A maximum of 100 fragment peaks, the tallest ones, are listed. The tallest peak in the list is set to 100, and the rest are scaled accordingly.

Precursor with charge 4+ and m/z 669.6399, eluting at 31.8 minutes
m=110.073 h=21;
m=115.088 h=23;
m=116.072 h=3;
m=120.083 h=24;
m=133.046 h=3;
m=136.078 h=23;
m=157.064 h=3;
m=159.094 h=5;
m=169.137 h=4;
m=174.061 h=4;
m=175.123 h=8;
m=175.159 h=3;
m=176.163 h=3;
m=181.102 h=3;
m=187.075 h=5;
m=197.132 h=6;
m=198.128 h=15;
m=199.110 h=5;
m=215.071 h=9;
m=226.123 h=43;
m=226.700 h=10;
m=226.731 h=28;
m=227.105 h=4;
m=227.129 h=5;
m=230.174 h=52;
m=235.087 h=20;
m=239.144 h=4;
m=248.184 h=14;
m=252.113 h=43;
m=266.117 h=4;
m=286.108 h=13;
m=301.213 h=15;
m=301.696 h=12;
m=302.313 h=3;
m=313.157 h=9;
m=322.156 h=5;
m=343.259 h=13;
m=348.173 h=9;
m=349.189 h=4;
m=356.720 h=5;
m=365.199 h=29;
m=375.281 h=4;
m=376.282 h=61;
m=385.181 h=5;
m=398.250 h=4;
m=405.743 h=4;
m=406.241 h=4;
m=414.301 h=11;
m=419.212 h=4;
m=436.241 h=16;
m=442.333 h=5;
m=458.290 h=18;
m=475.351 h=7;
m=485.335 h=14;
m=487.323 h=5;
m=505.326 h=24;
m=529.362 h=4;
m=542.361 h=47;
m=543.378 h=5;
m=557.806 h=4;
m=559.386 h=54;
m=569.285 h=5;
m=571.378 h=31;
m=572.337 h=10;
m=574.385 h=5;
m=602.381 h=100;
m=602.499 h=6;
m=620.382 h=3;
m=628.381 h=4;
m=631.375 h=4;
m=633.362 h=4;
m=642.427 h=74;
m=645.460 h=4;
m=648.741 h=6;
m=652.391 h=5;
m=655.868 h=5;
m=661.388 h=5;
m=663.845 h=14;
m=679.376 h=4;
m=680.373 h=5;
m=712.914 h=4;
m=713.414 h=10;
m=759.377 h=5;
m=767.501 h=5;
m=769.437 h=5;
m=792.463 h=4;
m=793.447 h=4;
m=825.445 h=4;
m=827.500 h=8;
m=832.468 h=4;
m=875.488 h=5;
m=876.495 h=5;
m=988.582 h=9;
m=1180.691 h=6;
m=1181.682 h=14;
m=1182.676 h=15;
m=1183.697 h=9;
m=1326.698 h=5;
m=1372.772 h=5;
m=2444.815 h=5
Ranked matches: {"NHLAPFLPSHPVIPTGGIPQPEK[TMT6plex]": "99%"}
PTMs: a TMT 6/10/11-plex tag on K23
Formula: C122[13C]4H196N31[15N]O32
Error: +18.9 ppm
Bonds covered: 11 of 22
Order not fixed by the main ion series: N1-H2, P5-F6, P8-H10, P11-V12, I13-I18, P19-Q20
Fragment ions: 110.073 [Imm-H], 120.083 [Imm-F], 230.174 [whole tag], 235.087 [b2-NH3], 252.113 [b2], 301.696 [y3++], 313.157 [int(PTGG)], 322.156 [int(PSH)], 348.173 [b3-NH3], 356.720 [y4-H2O++], 365.199 [b3], 376.282 [y1], 405.743 [y5-NH3++], 419.212 [b4-NH3], 436.241 [b4], 487.323 [y2-H2O], 505.326 [y2], 557.806 [b10++], 602.381 [y3], 628.381 [y16+++], 631.375 [int(PSHPVI)], 655.868 [b12++], 679.376 [int(PFLPSH)], 680.373 [b6], 713.414 [y4-NH3], 793.447 [b7], 827.500 [y5]

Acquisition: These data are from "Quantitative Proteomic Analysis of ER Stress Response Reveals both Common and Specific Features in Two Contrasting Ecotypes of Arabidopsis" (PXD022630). The material is from Arabidopsis thaliana. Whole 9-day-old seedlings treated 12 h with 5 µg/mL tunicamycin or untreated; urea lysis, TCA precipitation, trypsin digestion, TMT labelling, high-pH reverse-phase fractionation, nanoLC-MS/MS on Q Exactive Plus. The sample: material: whole seedlings. Enzyme used for proteolysis: trypsin. Fragmentation: HCD.